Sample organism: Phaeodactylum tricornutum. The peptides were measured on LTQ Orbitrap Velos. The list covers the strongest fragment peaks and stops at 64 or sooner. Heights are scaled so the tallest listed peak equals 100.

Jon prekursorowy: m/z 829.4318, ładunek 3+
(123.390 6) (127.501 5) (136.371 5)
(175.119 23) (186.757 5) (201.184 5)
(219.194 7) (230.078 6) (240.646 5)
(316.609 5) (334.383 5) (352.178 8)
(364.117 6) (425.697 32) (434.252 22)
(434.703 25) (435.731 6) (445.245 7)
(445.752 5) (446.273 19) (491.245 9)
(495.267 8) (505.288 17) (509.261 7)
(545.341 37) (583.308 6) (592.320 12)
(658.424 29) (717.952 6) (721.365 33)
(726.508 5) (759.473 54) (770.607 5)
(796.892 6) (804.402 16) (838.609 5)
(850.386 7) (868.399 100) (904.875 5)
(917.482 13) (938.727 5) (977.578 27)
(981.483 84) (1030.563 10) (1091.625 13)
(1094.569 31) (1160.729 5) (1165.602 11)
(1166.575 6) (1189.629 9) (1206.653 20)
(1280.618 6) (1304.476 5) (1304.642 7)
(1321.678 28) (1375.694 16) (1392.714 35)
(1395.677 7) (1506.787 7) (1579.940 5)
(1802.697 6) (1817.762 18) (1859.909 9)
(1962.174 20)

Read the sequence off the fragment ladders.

The precursor is at m/z 829.4318, its charge is 3+, and its neutral mass is 2485.274 Da.

y fragments, read from the C-terminus, starting with one water and one proton (19.018):
y1 175.119: +156.101 = R
y ion 446.273: +271.154 = residues left unassigned
y ion 545.341: +99.068 = V
y ion 658.424: +113.083 = L/I
y ion 759.473: +101.049 = T
y ion 977.578: +218.105 = a gap (could be A + F, in either order)
y ion 1091.625: +114.047 = N
y ion 1206.653: +115.028 = D
y ion 1321.678: +115.025 = D
y ion 1392.714: +71.036 = A
Delta mass, final y ion to intact peptide (MH+): 1093.57 = residues left unassigned

Start at 1.007 (a proton) and follow the b series from the N-terminus:
b1 434.252: +433.245 = E with the terminal +304.21
b2 505.288: +71.036 = A
b3 592.320: +87.032 = S
b4 721.365: +129.045 = E
b5 868.399: +147.034 = M(+15.99)
b6 981.483: +113.084 = L/I
b7 1094.569: +113.086 = L/I
b8 1165.602: +71.033 = A
b9 1280.618: +115.016 = D

Result: [iTRAQ8plex]-EASEM[Oxidation]LLADDN[gap 218.105]TLV[gap 271.154]R, incomplete where a mass is shown. Each L may be isoleucine.

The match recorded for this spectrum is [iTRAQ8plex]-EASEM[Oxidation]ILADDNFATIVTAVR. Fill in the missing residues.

218.105 Da is FA, whose residues add up to 218.106.
271.154 Da is TAV, whose residues add up to 271.153.
The peptide's calculated mass is 2485.268 Da.

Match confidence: 0.99
Peak identities:
| m/z | ion |
|---|---|
| 175.119 | y(1)+ |
| 230.078 | internal DN |
| 364.117 | internal SEM[Oxidation] |
| 434.252 | b(1)+ |
| 445.245 | internal M[Oxidation]ILA |
| 446.273 | y(4)+ |
| 505.288 | b(2)+ |
| 545.341 | y(5)+ |
| 592.320 | b(3)+ |
| 658.424 | y(6)+ |
| 721.365 | b(4)+ |
| 759.473 | y(7)+ |
| 804.402 | b(5)-CH4SO+ |
| 850.386 | b(5)-H2O+ |
| 868.399 | b(5)+ |
| 917.482 | b(6)-CH4SO+ |
| 977.578 | y(9)+ |
| 981.483 | b(6)+ |
| 1030.563 | b(7)-CH4SO+ |
| 1091.625 | y(10)+ |
| 1094.569 | b(7)+ |
| 1165.602 | b(8)+ |
| 1189.629 | y(11)-NH3+ |
| 1206.653 | y(11)+ |
| 1280.618 | b(9)+ |
| 1304.642 | y(12)-NH3+ |
| 1321.678 | y(12)+ |
| 1375.694 | y(13)-NH3+ |
| 1392.714 | y(13)+ |
| 1395.677 | b(10)+ |